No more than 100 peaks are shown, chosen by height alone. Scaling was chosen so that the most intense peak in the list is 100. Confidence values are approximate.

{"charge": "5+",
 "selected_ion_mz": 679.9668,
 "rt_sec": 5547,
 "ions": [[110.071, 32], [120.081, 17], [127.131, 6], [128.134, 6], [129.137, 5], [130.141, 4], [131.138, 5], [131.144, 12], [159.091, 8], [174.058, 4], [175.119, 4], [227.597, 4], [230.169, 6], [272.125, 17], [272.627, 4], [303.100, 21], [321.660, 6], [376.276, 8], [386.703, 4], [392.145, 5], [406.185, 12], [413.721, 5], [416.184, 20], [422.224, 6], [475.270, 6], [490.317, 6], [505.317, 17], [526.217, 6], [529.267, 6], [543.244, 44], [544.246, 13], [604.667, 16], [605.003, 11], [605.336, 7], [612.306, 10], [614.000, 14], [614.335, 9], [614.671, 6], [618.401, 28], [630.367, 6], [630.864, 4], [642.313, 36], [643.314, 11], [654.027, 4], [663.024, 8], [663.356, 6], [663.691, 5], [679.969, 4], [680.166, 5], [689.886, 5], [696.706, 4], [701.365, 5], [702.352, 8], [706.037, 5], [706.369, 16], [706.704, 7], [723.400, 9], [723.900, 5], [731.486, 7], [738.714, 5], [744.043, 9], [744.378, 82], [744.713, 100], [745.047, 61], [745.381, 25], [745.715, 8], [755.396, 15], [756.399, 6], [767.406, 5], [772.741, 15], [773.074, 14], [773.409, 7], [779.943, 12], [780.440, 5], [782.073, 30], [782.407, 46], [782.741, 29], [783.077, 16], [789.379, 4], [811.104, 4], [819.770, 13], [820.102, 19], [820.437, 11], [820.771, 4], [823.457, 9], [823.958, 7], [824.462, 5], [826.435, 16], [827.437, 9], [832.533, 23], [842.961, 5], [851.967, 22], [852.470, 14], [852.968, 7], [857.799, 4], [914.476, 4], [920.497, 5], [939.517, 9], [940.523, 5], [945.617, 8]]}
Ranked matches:
  [TMT6plex]-DIEDSIK[TMT6plex]GELSGHFEDLLLAIVHC[Carbamidomethyl]AR 0.99
Mods: a TMT 6/10/11-plex tag on the N-terminus, a TMT 6/10/11-plex tag on K7 and carbamidomethylation on C24; Chemical formula: C144[13C]8H245N37[15N]2O46S; Calculated monoisotopic mass: 3394.7961 Da; Mass error: +0.5 ppm; Bond coverage: 19 of 25; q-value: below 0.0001; Neutral mass: 3394.798 Da; Stretches of unproven order: D1-D4, I6-K7, G8-E9, C24-A25
Ions assigned: y(1) (175.119), y(3) (406.185), y(4) (543.244), y(4) 2+ (272.125), y(5) (642.313), y(5) 2+ (321.660), y(6) (755.396), y(7) (826.435), y(7) 2+ (413.721), y(8) (939.517), b(4) (702.352), b(5) (789.379), b(7) 2+ (630.367), b(9) 2+ (723.400), b(10) 2+ (779.943), b(11) 2+ (823.457), b(12) 2+ (851.967), b(13) 2+ (920.497), b(13) 3+ (614.000), b(14) 3+ (663.024), b(15) 3+ (706.037), b(16) 3+ (744.378), b(17) 3+ (782.073), b(18) 3+ (819.770), y(4)-NH3 (526.217), b(12)-H2O 2+ (842.961), prec 5+ (679.969), internal-FED (392.145), Imm-H (110.071), Imm-F (120.081), cleaved tag (230.169), tag reporter (127.131), tag reporter (128.134), tag reporter (129.137), tag reporter (130.141), tag reporter (131.138), tag reporter (131.144), y(4) 2+ iso1 (272.627), y(4) iso1 (544.246), b(13) 3+ iso1 (614.335), b(13) 3+ iso2 (614.671), b(7) 2+ iso1 (630.864), y(5) iso1 (643.314), b(14) 3+ iso1 (663.356), b(14) 3+ iso2 (663.691), prec 5+ iso1 (680.166), b(9) 2+ iso1 (723.900), b(16) 3+ iso1 (744.713), b(16) 3+ iso2 (745.047), b(16) 3+ iso3 (745.381), y(6) iso1 (756.399), b(10) 2+ iso1 (780.440), b(17) 3+ iso1 (782.407), b(17) 3+ iso2 (782.741), b(17) 3+ iso3 (783.077), b(18) 3+ iso1 (820.102), b(18) 3+ iso2 (820.437), b(18) 3+ iso3 (820.771), b(11) 2+ iso1 (823.958), b(11) 2+ iso2 (824.462), y(7) iso1 (827.437), b(12) 2+ iso1 (852.470), b(12) 2+ iso2 (852.968), y(8) iso1 (940.523)

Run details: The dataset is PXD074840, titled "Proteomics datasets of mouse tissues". Organism of origin: Mus musculus. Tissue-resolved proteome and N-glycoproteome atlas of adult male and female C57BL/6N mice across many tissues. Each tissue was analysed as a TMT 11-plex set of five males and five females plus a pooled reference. Conditions of this sample: strain: C57BL/6N; sex: male and female mixed in TMT set. Digestion enzyme: trypsin. Instrument: Orbitrap Exploris 240; fragmentation: HCD.